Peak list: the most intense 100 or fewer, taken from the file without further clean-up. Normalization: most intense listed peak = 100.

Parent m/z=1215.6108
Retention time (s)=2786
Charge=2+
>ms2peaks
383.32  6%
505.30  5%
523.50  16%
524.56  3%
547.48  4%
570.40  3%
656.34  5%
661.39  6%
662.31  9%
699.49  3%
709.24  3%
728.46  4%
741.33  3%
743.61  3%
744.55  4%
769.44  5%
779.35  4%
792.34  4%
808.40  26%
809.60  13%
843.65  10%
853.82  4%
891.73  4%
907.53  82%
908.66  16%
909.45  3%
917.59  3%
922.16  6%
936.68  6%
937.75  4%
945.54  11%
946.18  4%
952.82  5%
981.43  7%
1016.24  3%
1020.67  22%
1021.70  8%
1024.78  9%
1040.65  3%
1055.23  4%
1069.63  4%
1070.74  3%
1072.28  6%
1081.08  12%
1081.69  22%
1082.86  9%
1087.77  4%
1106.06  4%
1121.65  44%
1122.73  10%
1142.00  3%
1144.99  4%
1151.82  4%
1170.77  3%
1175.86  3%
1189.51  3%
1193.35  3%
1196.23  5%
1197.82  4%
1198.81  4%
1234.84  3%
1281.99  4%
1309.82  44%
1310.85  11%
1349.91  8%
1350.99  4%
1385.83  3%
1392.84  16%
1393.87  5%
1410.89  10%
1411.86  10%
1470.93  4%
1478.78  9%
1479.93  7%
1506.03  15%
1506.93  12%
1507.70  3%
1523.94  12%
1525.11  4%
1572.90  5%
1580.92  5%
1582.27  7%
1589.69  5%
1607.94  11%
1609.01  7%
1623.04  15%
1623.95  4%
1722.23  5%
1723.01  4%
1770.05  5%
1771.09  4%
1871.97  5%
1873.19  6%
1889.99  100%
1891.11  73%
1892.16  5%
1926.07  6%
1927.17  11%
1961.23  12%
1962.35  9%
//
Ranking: {"[Carbamidomethyl]-VIISAPANEEDITIVM[Oxidation]GVNEDK": "moderate, 75%"}
Neutral mass: 2429.207 Da
Annotated peaks: 1889.99 -> y17, 907.53 -> y8, 1891.11 -> y17 iso1, 1309.82 -> b12, 1121.65 -> y10, 808.40 -> y7, 1081.69 -> b10, 1020.67 -> y9, 523.50 -> b5-H2O, 908.66 -> y8 iso1, 1392.84 -> b13-H2O, 1623.04 -> b15, 1506.03 -> b14-H2O, 809.60 -> y7 iso1, 1961.23 -> y18, 1523.94 -> b14, 1081.08 -> y20++, 945.54 -> y17++, 1310.85 -> b12 iso1, 1607.94 -> y14, 1122.73 -> y10 iso1, 1410.89 -> b13, 1411.86 -> b13 iso1, 1478.78 -> y13, 1024.78 -> y19++, 1962.35 -> y18 iso1, 1082.86 -> b10 iso1, 1349.91 -> y12, 1021.70 -> y9 iso1, 1479.93 -> y13 iso1, 1609.01 -> y14 iso1, 1926.07 -> b18, 383.32 -> b3, 661.39 -> y6, 1871.97 -> y17-H2O, 1770.05 -> b16, 505.30 -> y4, 1623.95 -> b15 iso1, 1350.99 -> y12 iso1, 1771.09 -> b16 iso1, 1525.11 -> b14 iso1, 1234.84 -> y11, 524.56 -> b5-H2O iso1

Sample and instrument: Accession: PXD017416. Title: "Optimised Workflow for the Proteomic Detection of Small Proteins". Species: Bacillus subtilis subsp. subtilis str. 168. Recorded for this sample: strain: 168 trp+; material: cells (intracellular proteins); extract: Lys-C digest; method: LTQ Orbitrap Elite, CID. Fragmentation type: CID. Low-resolution MS/MS; allow 0.5 m/z on fragment masses.